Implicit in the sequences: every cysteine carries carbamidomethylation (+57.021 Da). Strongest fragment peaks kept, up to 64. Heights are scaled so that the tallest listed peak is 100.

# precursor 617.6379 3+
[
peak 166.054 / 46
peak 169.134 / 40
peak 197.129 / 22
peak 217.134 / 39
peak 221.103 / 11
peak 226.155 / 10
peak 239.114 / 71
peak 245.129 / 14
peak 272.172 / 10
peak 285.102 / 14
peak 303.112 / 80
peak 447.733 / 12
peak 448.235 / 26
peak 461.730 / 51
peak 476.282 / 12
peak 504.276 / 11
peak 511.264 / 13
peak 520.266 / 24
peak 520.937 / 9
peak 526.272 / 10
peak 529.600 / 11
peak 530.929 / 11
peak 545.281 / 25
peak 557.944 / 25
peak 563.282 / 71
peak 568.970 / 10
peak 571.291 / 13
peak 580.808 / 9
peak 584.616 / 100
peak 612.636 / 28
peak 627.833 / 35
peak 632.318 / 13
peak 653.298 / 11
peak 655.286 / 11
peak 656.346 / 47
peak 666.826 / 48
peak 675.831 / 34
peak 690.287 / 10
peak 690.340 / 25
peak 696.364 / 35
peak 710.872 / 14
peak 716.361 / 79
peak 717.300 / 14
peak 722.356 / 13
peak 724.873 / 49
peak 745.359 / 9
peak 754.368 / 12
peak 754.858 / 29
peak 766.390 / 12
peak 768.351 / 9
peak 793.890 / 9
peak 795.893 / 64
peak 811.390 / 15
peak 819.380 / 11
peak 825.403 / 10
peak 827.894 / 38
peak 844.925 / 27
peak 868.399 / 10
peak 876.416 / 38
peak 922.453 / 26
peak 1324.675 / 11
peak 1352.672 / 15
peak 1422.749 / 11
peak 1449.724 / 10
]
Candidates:
1. VPFETRGPHINNSVHM(+15.99) | near certain
Modified residues: oxidation on M16
Monoisotopic mass: 1849.8894 Da
Matched intensity: 41%
Backbone bonds with an ion: 7 of 15
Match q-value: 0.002
From protein: Phosphatidylinositol-3,5-bisphosphate 3-phosphatase MTMR3 (Mtmr3, Q8K296)
Location: 831-846
Taxon: Mus musculus
Measured neutral mass: 1849.892 Da
Peak annotations: 166.05 = y(1)+, 169.13 = a(2)+, 197.13 = b(2)+, 239.11 = y(2)-CH4SO+, 285.10 = y(2)-H2O+, 303.11 = y(2)+, 511.26 = b(9)++, 584.62 = y(15)+++, 653.30 = y(6)-CH4SO+, 716.36 = b(13)-H2O++, 717.30 = y(6)+, 745.36 = y(13)-H2O++, 766.39 = b(14)-NH3++, 795.89 = y(14)-CH4SO++, 819.38 = y(14)-NH3++, 827.89 = y(14)++, 876.42 = y(15)++, 1449.72 = b(13)+

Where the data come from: The peptides were measured without protease digestion. MS instrument: Q Exactive.